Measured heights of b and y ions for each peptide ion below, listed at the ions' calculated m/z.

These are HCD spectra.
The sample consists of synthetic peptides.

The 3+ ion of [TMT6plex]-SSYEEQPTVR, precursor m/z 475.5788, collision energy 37
175.119 460 y1
236.648 130 y4²⁺
274.187 90 y2
375.235 170 y3
472.288 999 y4
567.298 340 b3
600.346 300 y5
696.340 150 b4
729.389 130 y6
825.383 100 b5
858.432 40 y7

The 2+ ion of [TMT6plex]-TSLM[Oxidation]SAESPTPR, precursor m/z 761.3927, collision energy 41
175.119 269 y1
272.172 480 y2
331.218 480 b1
373.219 19 y3
418.250 615 b2
470.272 327 y4
531.334 480 b3
557.304 999 y5
678.369 77 b4
686.347 115 y6
757.384 346 y7
765.401 58 b5
836.439 58 b6
844.416 307 y8
965.481 58 b7
1052.513 58 b8

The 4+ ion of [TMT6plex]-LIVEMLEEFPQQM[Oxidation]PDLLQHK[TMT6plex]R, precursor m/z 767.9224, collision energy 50
175.119 100 y1
335.222 10 y3²⁺
343.254 490 b1
399.251 10 y4²⁺
455.793 20 y5²⁺
456.338 509 b2
512.335 140 y6²⁺
532.377 30 y2
555.407 360 b3
569.848 20 y7²⁺
618.375 100 y8²⁺
669.436 40 y3
684.449 999 b4
797.494 40 y4
815.490 430 b5
910.578 40 y5
928.574 100 b6
1023.662 80 y6
1057.616 60 b7
1138.689 20 y7
1186.659 20 b8
1235.742 80 y8

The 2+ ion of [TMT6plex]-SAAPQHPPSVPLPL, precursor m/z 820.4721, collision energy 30
229.155 659 y2
317.202 30 b1
342.239 20 y3
388.239 50 b2
439.292 120 y4
459.276 200 b3
459.753 100 b7²⁺
538.360 20 y5
551.796 170 b9²⁺
601.330 629 b10²⁺
649.856 80 b11²⁺
684.388 220 b5
706.398 989 b12²⁺
722.445 20 y7
754.925 20 b13²⁺
819.497 579 y8
821.447 999 b6
918.500 30 b7
956.556 30 y9
1102.584 40 b9
1181.668 30 y11
1201.653 200 b10
1323.742 10 y13
1411.790 60 b12

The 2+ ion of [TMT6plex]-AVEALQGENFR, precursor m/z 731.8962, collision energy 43
175.119 629 y1
301.207 999 b1
322.187 200 y2
400.276 410 b2
436.230 280 y3
529.318 899 b3
565.273 30 y4
600.355 919 b4
622.294 110 y5
713.440 270 b5
750.353 50 y6
841.498 80 b6
863.437 50 y7
898.520 50 b7
934.474 150 y8
1027.562 30 b8
1063.517 60 y9
1141.605 10 b9
1162.585 40 y10

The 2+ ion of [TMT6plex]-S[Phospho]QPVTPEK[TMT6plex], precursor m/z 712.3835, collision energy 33
376.276 380 y1
397.169 639 b1
450.274 40 y6²⁺
505.318 50 y2
525.227 200 b2
602.371 999 y3
622.280 20 b3
721.348 190 b4
802.487 50 y5
822.396 100 b5
899.540 969 y6
1027.599 160 y7
1048.491 60 b7

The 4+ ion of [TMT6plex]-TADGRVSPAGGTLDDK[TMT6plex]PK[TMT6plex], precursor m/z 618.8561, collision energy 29
365.706 71 b5²⁺
415.797 571 y3²⁺
473.310 428 y4²⁺
517.282 571 b3
652.714 999 y15³⁺
667.365 71 b16³⁺
694.911 71 y9²⁺
764.402 285 b14²⁺
778.956 143 y11²⁺
821.915 357 b15²⁺

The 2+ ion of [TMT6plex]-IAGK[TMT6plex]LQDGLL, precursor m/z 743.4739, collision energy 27
343.254 130 b1
414.291 50 b2
471.331 40 b5²⁺
535.360 80 b6²⁺
592.874 999 b7²⁺
621.385 80 b8²⁺
677.927 410 b9²⁺
1072.656 20 y8
1143.693 50 y9

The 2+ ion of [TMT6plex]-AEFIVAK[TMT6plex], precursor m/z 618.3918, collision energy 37
301.207 619 b1
376.276 649 y1
430.250 969 b2
447.313 899 y2
546.381 899 y3
577.318 999 b3
659.465 440 y4
690.402 979 b4
789.471 629 b5
806.534 420 y5
860.508 290 b6
935.576 290 y6

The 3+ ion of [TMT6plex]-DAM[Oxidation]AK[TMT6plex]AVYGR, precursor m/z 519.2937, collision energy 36
175.119 906 y1
232.140 146 y2
345.197 733 b1
395.204 186 y3
416.234 253 b2
461.787 266 y6²⁺
494.272 120 y4
497.306 999 y7²⁺
531.805 559 b6²⁺
563.270 107 b3
565.309 240 y5
570.823 40 y8²⁺
581.339 546 b7²⁺
606.342 320 y9²⁺
634.307 27 b4
662.870 146 b8²⁺
691.381 333 b9²⁺
991.565 80 b5